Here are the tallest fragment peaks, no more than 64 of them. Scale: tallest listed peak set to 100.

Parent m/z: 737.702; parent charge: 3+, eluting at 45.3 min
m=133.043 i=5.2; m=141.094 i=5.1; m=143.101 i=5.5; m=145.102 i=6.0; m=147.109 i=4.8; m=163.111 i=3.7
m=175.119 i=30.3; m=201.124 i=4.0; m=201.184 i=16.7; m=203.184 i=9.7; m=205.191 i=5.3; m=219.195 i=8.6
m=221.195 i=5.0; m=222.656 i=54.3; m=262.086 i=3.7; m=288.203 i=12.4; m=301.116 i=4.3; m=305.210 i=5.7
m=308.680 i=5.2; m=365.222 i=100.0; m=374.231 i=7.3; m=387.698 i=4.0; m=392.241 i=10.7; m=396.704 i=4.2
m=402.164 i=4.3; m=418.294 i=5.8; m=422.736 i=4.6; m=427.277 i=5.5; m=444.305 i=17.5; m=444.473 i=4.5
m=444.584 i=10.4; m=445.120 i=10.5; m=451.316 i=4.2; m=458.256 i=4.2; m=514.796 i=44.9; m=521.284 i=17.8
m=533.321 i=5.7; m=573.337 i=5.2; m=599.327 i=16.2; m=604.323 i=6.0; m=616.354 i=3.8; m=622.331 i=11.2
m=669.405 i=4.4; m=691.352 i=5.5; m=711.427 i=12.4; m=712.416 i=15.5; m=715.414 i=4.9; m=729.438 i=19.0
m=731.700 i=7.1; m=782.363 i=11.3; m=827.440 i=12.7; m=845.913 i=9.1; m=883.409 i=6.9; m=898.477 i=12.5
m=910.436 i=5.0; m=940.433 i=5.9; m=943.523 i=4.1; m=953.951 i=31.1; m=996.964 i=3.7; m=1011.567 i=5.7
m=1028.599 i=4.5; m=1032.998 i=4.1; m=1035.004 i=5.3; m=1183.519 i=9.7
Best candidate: [+304.2054]-SETC[+57.0215]TGQDLADLGDRLR (very strong, 99%)
Matched intensity: 75%; Cleavages seen: 14 of 16; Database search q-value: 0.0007; Residues the ladder does not order: Q7-D8, G13-D14
Assignments:
- 365.222: y6++
- 222.656: y3++
- 514.796: y9++
- 953.951: b15-NH3++
- 175.119: y1
- 729.438: y6
- 521.284: b2
- 444.305: y3
- 599.327: y5-NH3
- 712.416: y6-NH3
- 827.440: y7-NH3
- 898.477: y8-NH3
- 711.427: y6-H2O
- 288.203: y2
- 782.363: b4
- 622.331: b3
- 392.241: b1
- 1183.519: b8
- 845.913: y15++
- 731.700: prec-H2O+++
- 883.409: b5
- 604.323: b3-H2O
- 940.433: b6
- 1011.567: y9-NH3
- 305.210: tag ion
- 427.277: y3-NH3
- 133.043: C(cam) immonium
- 308.680: y5++
- 910.436: y16++
- 422.736: y7++
- 402.164: int TGQD
- 301.116: int GQD
- 458.256: y8++
- 616.354: y5
- 262.086: int TC[+57.0215]

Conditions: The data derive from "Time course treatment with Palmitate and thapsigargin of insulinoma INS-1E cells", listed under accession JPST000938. The sample under study is from Rattus rattus. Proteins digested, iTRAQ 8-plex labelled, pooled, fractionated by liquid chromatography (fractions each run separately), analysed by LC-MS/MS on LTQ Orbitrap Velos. The sample: material: INS-1E insulinoma cells; strain: INS-1E. Digestion protease: trypsin. Instrument: LTQ Orbitrap Velos; fragmentation: HCD.